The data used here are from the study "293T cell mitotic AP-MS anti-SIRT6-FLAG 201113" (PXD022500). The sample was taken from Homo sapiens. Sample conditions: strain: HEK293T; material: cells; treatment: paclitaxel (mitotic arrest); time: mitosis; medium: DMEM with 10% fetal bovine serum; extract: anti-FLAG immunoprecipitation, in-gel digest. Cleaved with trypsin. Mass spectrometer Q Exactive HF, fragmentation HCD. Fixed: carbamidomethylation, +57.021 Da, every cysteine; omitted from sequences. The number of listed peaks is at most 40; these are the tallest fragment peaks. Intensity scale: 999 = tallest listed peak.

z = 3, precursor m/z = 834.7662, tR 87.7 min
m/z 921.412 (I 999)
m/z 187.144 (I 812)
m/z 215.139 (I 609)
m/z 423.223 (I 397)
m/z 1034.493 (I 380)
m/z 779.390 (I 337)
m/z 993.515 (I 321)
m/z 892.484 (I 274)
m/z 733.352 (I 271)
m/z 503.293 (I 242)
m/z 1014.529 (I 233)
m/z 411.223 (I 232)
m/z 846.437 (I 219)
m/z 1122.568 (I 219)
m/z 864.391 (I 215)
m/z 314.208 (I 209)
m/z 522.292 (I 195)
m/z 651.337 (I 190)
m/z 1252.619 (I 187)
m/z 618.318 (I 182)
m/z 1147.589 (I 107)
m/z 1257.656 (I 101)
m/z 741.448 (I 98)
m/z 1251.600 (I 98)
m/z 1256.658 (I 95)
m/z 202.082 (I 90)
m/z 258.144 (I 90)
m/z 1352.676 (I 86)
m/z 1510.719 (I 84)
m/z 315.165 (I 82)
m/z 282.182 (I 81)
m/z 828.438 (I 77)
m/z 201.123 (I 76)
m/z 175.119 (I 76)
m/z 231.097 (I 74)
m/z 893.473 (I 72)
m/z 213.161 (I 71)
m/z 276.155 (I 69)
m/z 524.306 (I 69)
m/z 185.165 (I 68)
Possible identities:
1. TLSNM(+15.99)GILPALEVILGMDDTQVR, 90%
Error: -4.1 ppm
Cleavages seen: 12 of 22
Protein's organism: Homo sapiens
Peak assignments:
ion	m/z
y1	175.119
VI-CO internal	185.165
a2	187.144
LS internal	201.123
SN internal	202.082
VI internal	213.161
b2	215.139
LPA internal	282.182
LSN internal	315.165
PALE internal	411.223
y4	503.293
y5	618.318
b7	733.352
b8-H2O	828.438
b8	846.437
y7	864.391
y8	921.412
b10	1014.529
y9	1034.493
y10	1147.589
b12	1256.658
b12 isotope	1257.656